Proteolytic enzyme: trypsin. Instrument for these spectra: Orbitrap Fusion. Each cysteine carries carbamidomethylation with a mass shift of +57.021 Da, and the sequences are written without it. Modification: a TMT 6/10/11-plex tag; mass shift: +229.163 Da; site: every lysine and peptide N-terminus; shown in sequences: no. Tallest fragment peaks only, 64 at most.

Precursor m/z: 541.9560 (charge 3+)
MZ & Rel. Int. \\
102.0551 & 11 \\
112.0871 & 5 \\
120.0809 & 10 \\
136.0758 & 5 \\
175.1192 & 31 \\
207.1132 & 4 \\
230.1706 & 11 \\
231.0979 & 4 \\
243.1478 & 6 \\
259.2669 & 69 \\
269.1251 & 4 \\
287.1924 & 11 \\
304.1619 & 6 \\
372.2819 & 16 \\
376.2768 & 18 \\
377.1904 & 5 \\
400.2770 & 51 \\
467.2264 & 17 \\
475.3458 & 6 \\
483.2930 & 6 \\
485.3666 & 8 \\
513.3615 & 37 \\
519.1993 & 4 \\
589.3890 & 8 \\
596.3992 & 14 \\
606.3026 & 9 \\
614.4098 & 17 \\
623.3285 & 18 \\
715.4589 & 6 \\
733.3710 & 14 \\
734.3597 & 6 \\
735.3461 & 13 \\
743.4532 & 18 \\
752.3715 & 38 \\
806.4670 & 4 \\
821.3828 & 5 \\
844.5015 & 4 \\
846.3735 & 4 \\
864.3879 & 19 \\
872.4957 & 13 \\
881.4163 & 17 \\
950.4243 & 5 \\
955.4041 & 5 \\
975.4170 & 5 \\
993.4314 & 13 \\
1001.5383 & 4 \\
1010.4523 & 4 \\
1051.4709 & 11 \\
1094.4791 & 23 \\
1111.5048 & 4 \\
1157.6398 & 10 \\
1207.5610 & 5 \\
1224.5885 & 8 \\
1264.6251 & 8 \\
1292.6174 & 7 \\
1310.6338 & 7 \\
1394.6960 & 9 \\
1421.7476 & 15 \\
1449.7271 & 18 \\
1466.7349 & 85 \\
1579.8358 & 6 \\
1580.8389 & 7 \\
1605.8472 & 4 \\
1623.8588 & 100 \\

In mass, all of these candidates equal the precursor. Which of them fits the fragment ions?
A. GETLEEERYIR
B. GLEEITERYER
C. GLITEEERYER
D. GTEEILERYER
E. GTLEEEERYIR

The peptide is GLITEEERYER (C).

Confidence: secure
Peak identities: 175.1192: y1 +R | 304.1619: y2 +E | 467.2264: y3 +Y | 623.3285: y4 +R | 752.3715: y5 +E | 881.4163: y6 +E | 1010.4523: y7 +E | 1111.5048: y8 +T | 1224.5885: y9 +I | 287.1924: b1 +G | 400.2770: b2 +L | 513.3615: b3 +I | 614.4098: b4 +T | 743.4532: b5 +E | 872.4957: b6 +E | 1001.5383: b7 +E | 1157.6398: b8 +R | 606.3026: y4-NH3 | 734.3597: y5-H2O | 735.3461: y5-NH3 | 864.3879: y6-NH3 | 993.4314: y7-NH3 | 1094.4791: y8-NH3 | 1207.5610: y9-NH3 | 596.3992: b4-H2O | 372.2819: a2 | 485.3666: a3 | 715.4589: a5 | 844.5015: a6 | 1623.8588: precursor | 231.0979: int. TE | 102.0551: immonium E | 112.0871: immonium R-NH3 | 136.0758: immonium Y | 230.1706: cleaved tag